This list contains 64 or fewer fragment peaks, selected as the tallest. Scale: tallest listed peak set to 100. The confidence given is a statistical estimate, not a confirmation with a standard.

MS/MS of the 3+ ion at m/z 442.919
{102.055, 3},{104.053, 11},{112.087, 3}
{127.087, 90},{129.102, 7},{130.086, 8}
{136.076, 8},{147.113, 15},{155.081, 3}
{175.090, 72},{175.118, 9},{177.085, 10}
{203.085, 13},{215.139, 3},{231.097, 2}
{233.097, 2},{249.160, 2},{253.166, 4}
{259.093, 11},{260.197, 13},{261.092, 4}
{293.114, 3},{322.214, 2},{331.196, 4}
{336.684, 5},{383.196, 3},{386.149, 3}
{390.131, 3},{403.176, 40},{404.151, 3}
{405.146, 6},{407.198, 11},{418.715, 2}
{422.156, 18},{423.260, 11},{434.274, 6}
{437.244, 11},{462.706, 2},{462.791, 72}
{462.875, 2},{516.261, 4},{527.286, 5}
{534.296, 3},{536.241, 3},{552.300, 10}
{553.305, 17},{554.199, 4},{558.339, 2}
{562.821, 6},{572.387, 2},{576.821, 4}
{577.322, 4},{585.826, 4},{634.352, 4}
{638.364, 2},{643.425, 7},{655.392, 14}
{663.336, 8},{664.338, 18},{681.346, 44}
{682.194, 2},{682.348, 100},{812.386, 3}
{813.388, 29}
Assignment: RMDIRPNLGVR
Certainty: 99%
Mods: none
Intensity explained: 24%
Backbone bonds with an ion: 7 of 10
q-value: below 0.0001
Protein match: Biosynthetic arginine decarboxylase (speA, B2UM33)
Protein's organism: Akkermansia muciniphila
Residues whose order the peaks leave open: M2-D3, N7-G9
Marked peaks:
- 462.791: y8++
- 403.176: b3+
- 655.392: y6+
- 437.244: prec-NH3+++
- 104.053: imm(M)
- 175.118: y1+
- 336.684: b5++
- 527.286: b9++
- 585.826: y10++
- 577.322: b10++ isotope
- 576.821: b10++
- 516.261: b4+
- 112.087: imm(R-NH3)
- 386.149: b3-NH3+
- 558.339: y5+
- 638.364: y6-NH3+
Probable co-eluting peptide: AMEEYIK, charge 2, m/z 442.22; its peaks: y1+ 147.113, b2+ 203.085, y2+ 260.197, y3+ 423.260, y4+ 552.300, y5+ 681.346, y6+ 812.386

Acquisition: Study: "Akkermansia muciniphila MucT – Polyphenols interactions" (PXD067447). In terms of species, the sample is from Akkermansia muciniphila ATCC BAA-835. Recorded for this sample: strain: MucT (ATCC BAA-835); material: cells; medium: basal medium; treatment: vehicle control; time: 12 h. Proteins were subjected to digestion with trypsin. Which instrument and fragmentation? Orbitrap Exploris 480 and HCD.